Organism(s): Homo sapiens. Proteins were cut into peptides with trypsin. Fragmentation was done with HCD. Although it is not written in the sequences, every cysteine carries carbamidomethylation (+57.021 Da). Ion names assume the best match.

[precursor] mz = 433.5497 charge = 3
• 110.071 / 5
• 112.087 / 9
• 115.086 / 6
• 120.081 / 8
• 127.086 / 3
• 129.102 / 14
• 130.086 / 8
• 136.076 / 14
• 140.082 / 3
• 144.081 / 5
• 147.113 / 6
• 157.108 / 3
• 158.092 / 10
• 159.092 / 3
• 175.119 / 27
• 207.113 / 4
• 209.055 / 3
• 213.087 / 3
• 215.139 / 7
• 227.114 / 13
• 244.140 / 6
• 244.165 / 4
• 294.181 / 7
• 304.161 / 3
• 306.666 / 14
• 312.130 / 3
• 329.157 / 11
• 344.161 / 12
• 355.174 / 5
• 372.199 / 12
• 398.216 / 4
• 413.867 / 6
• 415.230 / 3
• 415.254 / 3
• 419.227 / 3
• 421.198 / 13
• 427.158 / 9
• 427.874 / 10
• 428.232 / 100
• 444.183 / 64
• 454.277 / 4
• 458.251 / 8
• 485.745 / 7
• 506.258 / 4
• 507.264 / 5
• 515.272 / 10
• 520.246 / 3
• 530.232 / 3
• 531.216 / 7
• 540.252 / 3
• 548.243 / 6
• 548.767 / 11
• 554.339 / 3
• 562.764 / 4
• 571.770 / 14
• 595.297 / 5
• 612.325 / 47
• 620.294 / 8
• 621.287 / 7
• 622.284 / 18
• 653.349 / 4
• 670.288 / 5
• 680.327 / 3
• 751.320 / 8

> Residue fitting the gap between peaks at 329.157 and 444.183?
gap=115.026; residue=aspartate (D); residue mass=115.027

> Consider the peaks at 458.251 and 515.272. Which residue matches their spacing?
The observed gap, 57.021, agrees with the residue mass of glycine (G), 57.021.

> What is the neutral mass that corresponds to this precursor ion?
Subtract 1.00728 from the m/z and multiply the result by 3: 1297.627 Da.

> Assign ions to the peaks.
428.232 [y7++], 444.183 [b4], 612.325 [y5], 175.119 [y1], 571.770 [y10++], 306.666 [y5++], 421.198 [b8++], 344.161 [b6++], 329.157 [b3], 427.874 [precursor-NH3+++], 515.272 [y4], 158.092 [y1-NH3], 427.158 [b4-NH3], 112.087 [immonium R-NH3], 458.251 [y3], 531.216 [b5], 485.745 [y8++], 244.140 [internal-SR], 595.297 [y5-NH3], 670.288 [b6-NH3], 562.764 [b10++], 398.216 [internal-SRPG], 312.130 [b3-NH3], 159.092 [immonium W], 419.227 [y7-H2O++], 157.108 [y1-H2O]

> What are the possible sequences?
1) RGDDSRPGPWR (99%)